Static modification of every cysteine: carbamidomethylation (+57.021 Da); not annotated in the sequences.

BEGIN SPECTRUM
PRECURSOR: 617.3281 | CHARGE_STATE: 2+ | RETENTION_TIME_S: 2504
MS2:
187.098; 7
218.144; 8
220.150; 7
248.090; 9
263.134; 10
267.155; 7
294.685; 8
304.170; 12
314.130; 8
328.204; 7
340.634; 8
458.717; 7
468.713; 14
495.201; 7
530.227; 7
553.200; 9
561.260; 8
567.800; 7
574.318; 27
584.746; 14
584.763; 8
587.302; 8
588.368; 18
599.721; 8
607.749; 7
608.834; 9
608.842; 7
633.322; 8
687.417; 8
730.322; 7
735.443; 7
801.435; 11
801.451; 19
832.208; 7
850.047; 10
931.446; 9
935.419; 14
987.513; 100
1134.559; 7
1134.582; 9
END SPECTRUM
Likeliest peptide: VFGENIAENLK
Probability correct: 99%
PTMs: none
Molecular formula: C55H88N14O18
Theoretical neutral mass: 1232.6401 Da
Error: +1.3 ppm
Intensity explained: 40%
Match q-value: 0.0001
Taxon: Candidatus Lokiarchaeum
Neutral mass: 1232.642 Da
Order not fixed by the main ion series: A7-K11
What each peak is: 574.318 y5, 687.417 y6, 801.451 y7, 987.513 y9, 1134.582 y10, 567.800 y10++, 304.170 b3, 530.227 b5-NH3

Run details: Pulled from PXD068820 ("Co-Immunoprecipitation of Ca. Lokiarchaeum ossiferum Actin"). Origin (species): Candidatus Lokiarchaeum ossiferum. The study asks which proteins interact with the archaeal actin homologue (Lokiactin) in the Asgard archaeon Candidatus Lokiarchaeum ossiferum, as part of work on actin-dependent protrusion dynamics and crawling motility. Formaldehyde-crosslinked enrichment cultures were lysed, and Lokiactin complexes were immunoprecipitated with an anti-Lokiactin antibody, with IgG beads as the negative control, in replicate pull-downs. Recorded for this sample: material: formaldehyde-crosslinked cell lysate; treatment: anti-Lokiactin antibody pull-down; extract: immunoprecipitation, on-bead digest. Proteins were digested with trypsin. Data were collected on timsTOF HT.